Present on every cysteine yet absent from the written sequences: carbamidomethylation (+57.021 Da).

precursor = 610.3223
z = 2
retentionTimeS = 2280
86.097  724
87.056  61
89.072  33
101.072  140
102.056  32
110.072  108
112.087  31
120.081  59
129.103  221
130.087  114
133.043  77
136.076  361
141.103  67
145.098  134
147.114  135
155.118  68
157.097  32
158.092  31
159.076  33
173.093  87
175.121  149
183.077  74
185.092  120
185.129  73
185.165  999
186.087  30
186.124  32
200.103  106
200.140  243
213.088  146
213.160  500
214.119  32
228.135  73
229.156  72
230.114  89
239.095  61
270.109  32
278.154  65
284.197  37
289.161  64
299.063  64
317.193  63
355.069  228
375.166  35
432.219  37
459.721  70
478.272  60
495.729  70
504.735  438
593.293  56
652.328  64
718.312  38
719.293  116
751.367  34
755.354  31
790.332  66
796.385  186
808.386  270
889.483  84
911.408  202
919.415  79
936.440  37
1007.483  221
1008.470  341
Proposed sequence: VLAQGSADSIMK (99%)
Modifications: none
Molecular formula: C51H90N14O18S
Calculated mass: 1218.6278 Da
Error: +1.8 ppm
Bond coverage: 8 of 11
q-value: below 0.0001
Source protein: Amino acid/amide ABC transporter ATP-binding protein 1, HAAT family (Pden_3931, A1B903)
Organism: Paracoccus denitrificans
Observed mass: 1218.630 Da
Assignments: 185.165 (a(2)) | 86.097 (imm. L/I) | 213.160 (b(2)) | 808.386 (y(8)) | 129.103 (y(1)-H2O) | 1007.483 (y(10)) | 101.072 (imm. Q) | 147.114 (y(1)) | 130.087 (y(1)-NH3) | 200.103 (int AQ) | 919.415 (y(9)-NH3) | 185.129 (int LA) | 495.729 (y(10)-NH3(2+)) | 459.721 (y(9)-H2O(2+)) | 278.154 (y(2)) | 478.272 (y(4)) | 593.293 (y(5)) | 284.197 (b(3)) | 936.440 (y(9)) | 751.367 (y(7)) | 159.076 (int SA) | 158.092 (int QG-CO) | 186.087 (int QG)
Apparently also in the isolation window: VIPDGSGAFTEK (2+, m/z 610.81): 652.328 (y(6)) | 796.385 (y(8)) | 911.408 (y(9)) | 1008.470 (y(10))

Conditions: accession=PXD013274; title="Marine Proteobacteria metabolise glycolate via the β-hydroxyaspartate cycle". Sample from Paracoccus denitrificans PD1222. Sample conditions: strain: PD1222; material: cells; time: mid-exponential phase; extract: SDS lysate, tryptic peptides (SP3). Proteins were proteolysed with trypsin. Spectra from Q Exactive.